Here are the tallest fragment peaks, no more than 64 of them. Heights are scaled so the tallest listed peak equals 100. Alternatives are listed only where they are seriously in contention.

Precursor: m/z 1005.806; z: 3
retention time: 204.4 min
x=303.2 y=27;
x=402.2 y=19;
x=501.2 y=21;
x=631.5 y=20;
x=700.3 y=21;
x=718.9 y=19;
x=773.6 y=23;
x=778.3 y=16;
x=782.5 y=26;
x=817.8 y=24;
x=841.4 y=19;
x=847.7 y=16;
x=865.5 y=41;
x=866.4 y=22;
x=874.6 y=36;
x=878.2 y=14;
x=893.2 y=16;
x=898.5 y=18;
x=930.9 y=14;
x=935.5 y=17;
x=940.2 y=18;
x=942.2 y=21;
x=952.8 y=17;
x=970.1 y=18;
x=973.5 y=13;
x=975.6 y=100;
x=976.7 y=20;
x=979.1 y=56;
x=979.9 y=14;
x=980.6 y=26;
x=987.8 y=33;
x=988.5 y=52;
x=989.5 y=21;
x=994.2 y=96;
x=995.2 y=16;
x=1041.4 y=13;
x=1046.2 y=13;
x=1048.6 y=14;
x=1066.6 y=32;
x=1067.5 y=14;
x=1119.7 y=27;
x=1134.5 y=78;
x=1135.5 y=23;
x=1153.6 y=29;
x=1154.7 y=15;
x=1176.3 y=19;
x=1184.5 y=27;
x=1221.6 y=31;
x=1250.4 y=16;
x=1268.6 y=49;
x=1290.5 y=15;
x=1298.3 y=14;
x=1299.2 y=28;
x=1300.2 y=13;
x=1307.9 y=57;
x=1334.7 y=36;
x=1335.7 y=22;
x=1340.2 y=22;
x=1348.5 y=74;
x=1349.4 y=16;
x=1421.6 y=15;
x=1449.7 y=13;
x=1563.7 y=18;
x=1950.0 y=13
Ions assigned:
  303.2 y2 +QR
  402.2 y3 +V
  631.5 y5 +QT
  865.5 y7 +SM[Oxidation]
  1066.6 y9 +SN
  1153.6 y10 +S
  1268.6 y11 +D
  841.4 y15 2+
  700.3 b4
  1134.5 b8
  1221.6 b9 +S
  1334.7 b10 +L
  1563.7 b12 +ND
  782.5 b12 2+
  817.8 b13 2+ +A
  874.6 b14 2+ +L
  1950.0 b16 +DS
  975.6 b16 2+
  1119.7 b19 2+ +SNS
  1307.9 b22 2+ +M[Oxidation]QT
  1421.6 b24 2+ +VQ
  1048.6 y9-H2O
  773.6 b12-H2O 2+
  866.4 y7 isotope
  1067.5 y9 isotope
  1154.7 y10 isotope
  1335.7 b10 isotope
Leading candidate: [TMT6plex]-LLEDGDDFSLNDALDSSNSM[Oxidation]QTVQR (0.99)
Modifications: a TMT 6/10/11-plex tag on the N-terminus and oxidation on M20 | Formula: C121[13C]4H200N33[15N]O50S | Theoretical neutral mass: 3014.3978 Da | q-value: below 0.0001 | Protein match: Keratin, type I cytoskeletal 18 (Krt18, Q5BJY9) | Residues: 376-400 | Species: Rattus norvegicus | Order not shown by the fragments: L1-D4, G5-F8, N11-D12, S17-N18, Q21-T22

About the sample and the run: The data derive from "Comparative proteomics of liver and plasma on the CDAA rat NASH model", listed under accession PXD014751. Organism: Rattus norvegicus. The protein sample was treated with trypsin for digestion. Measured on Orbitrap Fusion Lumos (CID). Fragments were measured at unit resolution, so match them within 0.5 m/z.